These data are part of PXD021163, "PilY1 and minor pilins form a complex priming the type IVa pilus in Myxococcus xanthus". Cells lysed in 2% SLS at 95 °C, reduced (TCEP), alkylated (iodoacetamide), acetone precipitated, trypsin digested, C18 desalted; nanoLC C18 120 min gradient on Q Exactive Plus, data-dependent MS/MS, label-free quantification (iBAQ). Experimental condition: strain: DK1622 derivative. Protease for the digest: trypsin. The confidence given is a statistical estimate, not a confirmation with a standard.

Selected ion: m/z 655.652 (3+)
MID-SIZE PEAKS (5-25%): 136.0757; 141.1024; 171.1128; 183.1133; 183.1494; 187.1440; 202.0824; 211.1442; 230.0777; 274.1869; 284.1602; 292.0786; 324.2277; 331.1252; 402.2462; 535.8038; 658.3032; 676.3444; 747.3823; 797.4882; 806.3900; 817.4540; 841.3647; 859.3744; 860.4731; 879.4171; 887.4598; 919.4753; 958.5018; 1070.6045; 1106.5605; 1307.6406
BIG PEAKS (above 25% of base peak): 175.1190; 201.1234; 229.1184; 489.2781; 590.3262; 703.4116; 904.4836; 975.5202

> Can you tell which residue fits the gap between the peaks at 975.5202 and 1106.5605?
The residue matching the gap of 131.0403 is methionine (M), residue mass 131.0405.

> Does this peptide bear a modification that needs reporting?
No, none.

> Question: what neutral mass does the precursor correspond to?
(m/z − 1.00728) × 3 = 1963.934 Da.

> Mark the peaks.
175.1190 = y1, 201.1234 = a2, 202.0824 = internal NS, 229.1184 = b2, 230.0777 = internal DN, 274.1869 = y2, 331.1252 = internal TDN, 402.2462 = y3, 489.2781 = y4, 590.3262 = y5, 658.3032 = b6, 703.4116 = y6, 817.4540 = y7, 841.3647 = b8-H2O, 859.3744 = b8, 887.4598 = y8-NH3, 904.4836 = y8, 958.5018 = y9-NH3, 975.5202 = y9, 1106.5605 = y10, 1307.6406 = y12

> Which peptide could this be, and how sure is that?
1) DLTDNVNSMASNLTSQVR [0.99]

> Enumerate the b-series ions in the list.
b2, b6 and b8.

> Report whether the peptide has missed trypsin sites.
There are none.